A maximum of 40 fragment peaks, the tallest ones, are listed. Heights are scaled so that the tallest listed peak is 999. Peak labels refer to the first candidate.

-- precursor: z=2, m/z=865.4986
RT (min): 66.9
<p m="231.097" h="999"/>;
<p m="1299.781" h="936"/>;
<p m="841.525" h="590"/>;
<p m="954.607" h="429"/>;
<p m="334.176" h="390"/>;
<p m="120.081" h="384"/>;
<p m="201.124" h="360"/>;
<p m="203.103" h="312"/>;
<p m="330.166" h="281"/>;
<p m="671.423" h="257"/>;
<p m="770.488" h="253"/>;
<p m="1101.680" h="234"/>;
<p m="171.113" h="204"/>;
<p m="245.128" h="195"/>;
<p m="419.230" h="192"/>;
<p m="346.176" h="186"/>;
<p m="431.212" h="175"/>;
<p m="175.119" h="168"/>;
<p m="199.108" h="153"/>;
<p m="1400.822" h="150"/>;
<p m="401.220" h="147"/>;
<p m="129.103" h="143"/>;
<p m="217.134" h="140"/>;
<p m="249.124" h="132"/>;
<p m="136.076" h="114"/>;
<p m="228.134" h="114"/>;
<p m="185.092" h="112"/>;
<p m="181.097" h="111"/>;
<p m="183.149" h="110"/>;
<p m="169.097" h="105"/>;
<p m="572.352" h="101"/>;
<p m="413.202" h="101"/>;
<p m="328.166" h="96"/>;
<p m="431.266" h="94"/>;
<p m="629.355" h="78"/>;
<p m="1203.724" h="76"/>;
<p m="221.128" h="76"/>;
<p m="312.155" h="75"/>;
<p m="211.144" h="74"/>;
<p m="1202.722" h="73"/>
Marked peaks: 175.119 [y1 +R], 572.352 [y5], 671.423 [y6 +V], 770.488 [y7 +V], 841.525 [y8 +A], 954.607 [y9 +I], 1101.680 [y10 +F], 1202.722 [y11 +T], 1299.781 [y12 +P], 1400.822 [y13 +T], 231.097 [b2 +TE], 330.166 [b3 +V], 431.212 [b4 +T], 312.155 [b3-H2O], 413.202 [b4-H2O], 203.103 [a2], 171.113 [AV internal], 181.097 [TP-H2O internal], 199.108 [TP internal], 201.124 [VT internal], 221.128 [TF-CO internal], 228.134 [VQ internal], 249.124 [TF internal], 328.166 [PTF-H2O internal], 346.176 [PTF internal], 431.266 [FIAV internal], 120.081 [immonium F], 1203.724 [y11 iso1]
Ranking:
1) TEVTPTFIAVVQAVVR	99%
Modifications: none
Calculated mass: 1728.9774 Da
Cleavages seen: 11 of 15
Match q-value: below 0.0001
From protein: Glutathione hydrolase 1 proenzyme (Ggt1, Q60928)
Taxon: Mus musculus
Residues the ladder does not order: T1-E2, Q12-V15

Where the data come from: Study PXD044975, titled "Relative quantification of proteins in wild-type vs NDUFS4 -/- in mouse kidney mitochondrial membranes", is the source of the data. The sample analysed here came from Mus musculus. Sample conditions: material: kidney mitochondrial membranes; genotype: wild type; health: healthy; time: age 4-5 weeks. Cleavage enzyme: trypsin. The instrument was Q Exactive HF, and the fragmentation method was HCD.